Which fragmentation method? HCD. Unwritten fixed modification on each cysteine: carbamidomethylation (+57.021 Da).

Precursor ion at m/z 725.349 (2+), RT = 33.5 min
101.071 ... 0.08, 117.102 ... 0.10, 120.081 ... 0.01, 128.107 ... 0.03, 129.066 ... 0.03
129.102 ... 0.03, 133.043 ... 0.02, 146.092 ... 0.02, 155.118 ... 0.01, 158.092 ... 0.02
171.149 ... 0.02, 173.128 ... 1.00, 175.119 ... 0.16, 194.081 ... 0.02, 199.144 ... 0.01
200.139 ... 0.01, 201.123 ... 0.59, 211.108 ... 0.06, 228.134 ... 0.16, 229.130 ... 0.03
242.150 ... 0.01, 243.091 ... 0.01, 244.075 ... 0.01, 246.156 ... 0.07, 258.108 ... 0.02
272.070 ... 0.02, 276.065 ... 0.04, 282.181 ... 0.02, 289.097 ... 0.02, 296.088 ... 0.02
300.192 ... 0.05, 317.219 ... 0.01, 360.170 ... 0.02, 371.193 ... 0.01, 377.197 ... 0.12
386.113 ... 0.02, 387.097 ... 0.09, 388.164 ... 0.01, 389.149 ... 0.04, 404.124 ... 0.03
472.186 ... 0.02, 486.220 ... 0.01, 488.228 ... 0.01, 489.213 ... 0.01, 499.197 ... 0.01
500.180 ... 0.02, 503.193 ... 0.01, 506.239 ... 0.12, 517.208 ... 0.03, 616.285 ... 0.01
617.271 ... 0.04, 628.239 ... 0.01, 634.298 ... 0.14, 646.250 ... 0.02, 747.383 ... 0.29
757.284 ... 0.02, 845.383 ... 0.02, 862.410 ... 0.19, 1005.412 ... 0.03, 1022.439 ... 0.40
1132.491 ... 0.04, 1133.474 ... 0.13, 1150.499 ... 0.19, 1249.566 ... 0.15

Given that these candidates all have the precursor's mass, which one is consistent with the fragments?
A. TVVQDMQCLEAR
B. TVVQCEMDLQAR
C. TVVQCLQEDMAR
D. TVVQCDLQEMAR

D
Matching b and y ions: 7 for A, 8 for B, 9 for C and 12 for D.

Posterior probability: 99%
Assigned peaks:
175.119  y1
246.156  y2
377.197  y3
506.239  y4
634.298  y5
747.383  y6
862.410  y7
1022.439  y8
1150.499  y9
1249.566  y10
201.123  b2
300.192  b3
158.092  y1-NH3
229.130  y2-NH3
360.170  y3-NH3
488.228  y4-H2O
489.213  y4-NH3
616.285  y5-H2O
617.271  y5-NH3
845.383  y7-NH3
1005.412  y8-NH3
1132.491  y9-H2O
1133.474  y9-NH3
282.181  b3-H2O
173.128  a2
171.149  VV-CO internal
199.144  VV internal
200.139  VQ-CO internal
228.134  VQ internal
242.150  LQ internal
258.108  QE internal
276.065  CD internal
289.097  QC internal
371.193  LQE internal
388.164  VQC internal
389.149  CDL internal
404.124  QCD internal
486.220  DLQE internal
503.193  VQCD internal
517.208  QCDL internal
101.071  Imm-Q
133.043  Imm-C(cam)